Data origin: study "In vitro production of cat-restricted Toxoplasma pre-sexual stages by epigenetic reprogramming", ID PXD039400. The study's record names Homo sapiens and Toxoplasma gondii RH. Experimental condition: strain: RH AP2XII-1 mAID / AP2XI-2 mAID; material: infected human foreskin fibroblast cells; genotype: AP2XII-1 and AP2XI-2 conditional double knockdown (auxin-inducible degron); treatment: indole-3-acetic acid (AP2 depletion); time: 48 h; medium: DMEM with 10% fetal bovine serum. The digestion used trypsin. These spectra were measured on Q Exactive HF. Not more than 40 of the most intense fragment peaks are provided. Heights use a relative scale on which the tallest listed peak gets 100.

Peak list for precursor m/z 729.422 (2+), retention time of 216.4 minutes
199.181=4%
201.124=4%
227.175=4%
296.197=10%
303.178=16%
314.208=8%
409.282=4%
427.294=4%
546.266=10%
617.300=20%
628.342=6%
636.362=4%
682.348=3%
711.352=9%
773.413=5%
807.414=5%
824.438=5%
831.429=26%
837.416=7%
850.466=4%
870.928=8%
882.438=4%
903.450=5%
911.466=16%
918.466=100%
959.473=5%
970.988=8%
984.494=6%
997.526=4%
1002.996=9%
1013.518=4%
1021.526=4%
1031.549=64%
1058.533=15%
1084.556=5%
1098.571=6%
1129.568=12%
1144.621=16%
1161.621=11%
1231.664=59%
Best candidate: ILSLLSTLAAGDQR
Conf.: very strong, 99%
Mods: none; Bonds covered: 8 of 13; Neutral mass: 1456.829 Da
Assignments:
199.181=4% = a2+
201.124=4% = internal-LS
227.175=4% = b2+
296.197=10% = b3-H2O+
303.178=16% = y2+
314.208=8% = b3+
409.282=4% = b4-H2O+
427.294=4% = b4+
546.266=10% = y5+
617.300=20% = y6+
628.342=6% = n/a
636.362=4% = n/a
682.348=3% = n/a
711.352=9% = n/a
773.413=5% = n/a
807.414=5% = n/a
824.438=5% = n/a
831.429=26% = y8+
837.416=7% = n/a
850.466=4% = n/a
870.928=8% = n/a
882.438=4% = n/a
903.450=5% = n/a
911.466=16% = n/a
918.466=100% = y9+
959.473=5% = n/a
970.988=8% = n/a
984.494=6% = n/a
997.526=4% = n/a
1002.996=9% = n/a
1013.518=4% = n/a
1021.526=4% = n/a
1031.549=64% = y10+
1058.533=15% = n/a
1084.556=5% = n/a
1098.571=6% = n/a
1129.568=12% = n/a
1144.621=16% = n/a
1161.621=11% = n/a
1231.664=59% = y12+
Looks chimeric with: SAGLAFSLYQAMAK, charge 2, m/z 729.38; its peaks: y6+ 711.352, y7+ 824.438, y8+ 911.466, y9+ 1058.533, y10+ 1129.568